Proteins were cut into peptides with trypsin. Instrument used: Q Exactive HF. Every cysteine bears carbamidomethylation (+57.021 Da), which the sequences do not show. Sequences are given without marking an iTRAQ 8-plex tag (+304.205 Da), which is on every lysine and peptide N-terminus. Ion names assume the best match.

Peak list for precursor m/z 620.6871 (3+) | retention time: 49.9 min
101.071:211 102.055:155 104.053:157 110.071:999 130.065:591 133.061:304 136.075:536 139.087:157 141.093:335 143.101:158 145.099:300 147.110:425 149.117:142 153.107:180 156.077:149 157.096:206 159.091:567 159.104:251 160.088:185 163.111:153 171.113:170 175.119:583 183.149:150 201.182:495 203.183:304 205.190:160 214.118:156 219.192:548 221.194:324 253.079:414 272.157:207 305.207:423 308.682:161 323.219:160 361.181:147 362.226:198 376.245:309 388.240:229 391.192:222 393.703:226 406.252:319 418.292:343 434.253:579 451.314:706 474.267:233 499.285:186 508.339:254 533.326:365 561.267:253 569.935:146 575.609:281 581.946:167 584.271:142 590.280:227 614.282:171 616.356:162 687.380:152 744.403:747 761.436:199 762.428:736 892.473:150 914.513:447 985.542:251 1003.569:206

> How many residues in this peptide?
It contains 15 residues.

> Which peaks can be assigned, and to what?
175.119	y1 +R
361.181	y3 +GE
474.267	y4 +L
687.380	y6 +NV
744.403	y7 +G
914.513	y9 +GI
985.542	y10 +A
434.253	b1 +E
533.326	b2 +V
762.428	b4 +TQ
1003.569	b7 +LAG
616.356	b3-H2O
406.252	a1
101.071	Imm-Q
102.055	Imm-E

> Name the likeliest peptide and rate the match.
EVTQLAGIGNVLGER [confident]

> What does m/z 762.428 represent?
m/z 762.428 corresponds to b4, i.e. the first 4 residues (EVTQ), charge 1+.

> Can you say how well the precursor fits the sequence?
We calculate m/z 620.6879, so the error is -1.3 ppm.

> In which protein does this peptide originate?
Barrier-to-autointegration factor-like protein (C7M84_000469, A0A423TWF5), residues 20 to 34.

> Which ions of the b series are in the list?
b1, b2, b4 and b7.